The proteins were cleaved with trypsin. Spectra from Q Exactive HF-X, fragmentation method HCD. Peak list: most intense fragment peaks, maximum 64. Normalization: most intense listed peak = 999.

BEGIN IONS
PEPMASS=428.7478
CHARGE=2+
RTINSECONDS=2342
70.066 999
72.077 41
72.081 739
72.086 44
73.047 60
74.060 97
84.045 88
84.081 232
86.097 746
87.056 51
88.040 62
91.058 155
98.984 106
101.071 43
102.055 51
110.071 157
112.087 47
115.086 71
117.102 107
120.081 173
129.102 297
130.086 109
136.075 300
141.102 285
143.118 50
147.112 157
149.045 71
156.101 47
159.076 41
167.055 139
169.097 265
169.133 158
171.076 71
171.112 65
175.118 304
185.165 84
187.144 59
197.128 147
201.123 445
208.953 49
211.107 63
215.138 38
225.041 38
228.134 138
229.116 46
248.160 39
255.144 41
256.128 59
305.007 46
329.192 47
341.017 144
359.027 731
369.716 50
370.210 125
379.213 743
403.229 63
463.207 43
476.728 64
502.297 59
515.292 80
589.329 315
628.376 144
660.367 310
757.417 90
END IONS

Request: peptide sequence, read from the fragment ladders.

Precursor at m/z 428.7478 and 2+, hence neutral mass 855.481 Da.

y ions read from the C-terminal end; the starting point is water plus a proton (19.018):
y1 175.118: +156.100 = R
y3 403.229: +228.111 = possibly D + L/I, or E + V, or M + P (order not shown)
y4 502.297: +99.068 = V
y5 589.329: +87.032 = S
y6 660.367: +71.038 = A
y7 757.417: +97.050 = P
Last y -> MH+ (whole peptide): 99.07 = V

What the steps support is VPASV[gap 228.111]R; they leave the rest open.

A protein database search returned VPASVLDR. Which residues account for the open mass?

The gap of 228.111 is LD, calculated 228.111.
The whole peptide comes to 855.481 Da, against 855.481 measured.

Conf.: 0.99
Fragment ions: {"y1 +R": 175.118, "y3 +LD": 403.229, "y4 +V": 502.297, "y5 +S": 589.329, "y6 +A": 660.367, "y7 +P": 757.417, "y7(2+)": 379.213, "b2 +VP": 197.128, "y7-18(2+)": 370.210, "a2": 169.133, "int PA-28": 141.102, "int AS": 159.076, "int PA": 169.097, "int LD-28": 201.123, "int LD": 229.116, "int PAS": 256.128, "imm P": 70.066, "imm V": 72.081, "imm L/I": 86.097, "imm D": 88.040, "imm R-17": 112.087}